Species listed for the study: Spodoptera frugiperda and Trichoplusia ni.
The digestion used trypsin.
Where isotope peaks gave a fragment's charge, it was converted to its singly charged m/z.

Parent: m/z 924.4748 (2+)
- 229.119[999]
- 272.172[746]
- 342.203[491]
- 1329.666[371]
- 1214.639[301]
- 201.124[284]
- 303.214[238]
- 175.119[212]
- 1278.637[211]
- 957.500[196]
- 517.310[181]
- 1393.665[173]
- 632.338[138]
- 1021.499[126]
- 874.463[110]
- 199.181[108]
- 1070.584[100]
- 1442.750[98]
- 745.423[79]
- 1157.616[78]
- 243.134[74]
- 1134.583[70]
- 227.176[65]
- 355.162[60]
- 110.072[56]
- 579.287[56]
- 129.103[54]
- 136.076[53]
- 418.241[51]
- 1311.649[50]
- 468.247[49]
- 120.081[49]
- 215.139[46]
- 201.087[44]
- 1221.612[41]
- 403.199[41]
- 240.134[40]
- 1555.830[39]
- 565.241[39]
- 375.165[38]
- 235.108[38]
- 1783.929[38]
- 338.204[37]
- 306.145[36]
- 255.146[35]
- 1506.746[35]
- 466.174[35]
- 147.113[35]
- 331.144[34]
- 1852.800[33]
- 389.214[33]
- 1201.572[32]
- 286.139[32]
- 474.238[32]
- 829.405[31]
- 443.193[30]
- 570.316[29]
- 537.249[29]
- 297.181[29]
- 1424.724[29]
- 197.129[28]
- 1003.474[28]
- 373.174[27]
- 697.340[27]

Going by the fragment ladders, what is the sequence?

Precursor record: m/z 924.4748 | charge 2+ | neutral mass 1846.935 Da.

Start at 19.018 (water plus a proton) and follow the y series from the C-terminus:
y1 147.113: +128.095 = K
y2 303.214: +156.101 = R
y3 418.241: +115.027 = D
y4 517.310: +99.069 = V
y5 632.338: +115.028 = D
y6 745.423: +113.085 = L/I
y7 874.463: +129.040 = E
y8 1021.499: +147.036 = M(+15.99)
y9 1134.583: +113.084 = L/I
y10 1221.612: +87.029 = S
y11 1278.637: +57.025 = G
y12 1393.665: +115.028 = D
y13 1506.746: +113.081 = L/I
Final y -> MH+: 341.20 = an open gap

b series, N-terminal residue first, counted from a proton (1.007):
b2 229.119: +228.112 = a gap that could be D + L/I, or E + V, or M + P
b3 342.203: +113.084 = L/I
b5 570.316: +228.113 = a gap that could be D + L/I, or E + V, or M + P

These singly charged ions give only part of the sequence: {228.112}LLDGSLM[+15.9949]ELDVDRK. L stands for leucine or isoleucine, which have the same mass.

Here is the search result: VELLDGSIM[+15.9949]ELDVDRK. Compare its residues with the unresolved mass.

228.112 Da is VE, whose residues add up to 228.111.
Calculated mass 1846.935 Da; observed 1846.935 Da.

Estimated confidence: 0.99
Labelled peaks: 229.119 b2; 342.203 b3; 1329.666 y12-CH4SO; 1214.639 y11-CH4SO; 201.124 a2; 303.214 y2; 1278.637 y11; 957.500 y8-CH4SO; 517.310 y4; 1393.665 y12; 632.338 y5; 1021.499 y8; 874.463 y7; 199.181 internal-LL-CO; 1070.584 y9-CH4SO; 1442.750 y13-CH4SO; 745.423 y6; 1157.616 y10-CH4SO; 243.134 internal-EL; 1134.583 y9; 227.176 internal-LL; 129.103 y1-H2O; 418.241 y3; 215.139 internal-EL-CO; 1221.612 y10; 1555.830 y14-CH4SO; 1506.746 y13; 147.113 y1; 286.139 internal-LDG; 570.316 b5; 373.174 internal-LDGS; 697.340 y12²⁺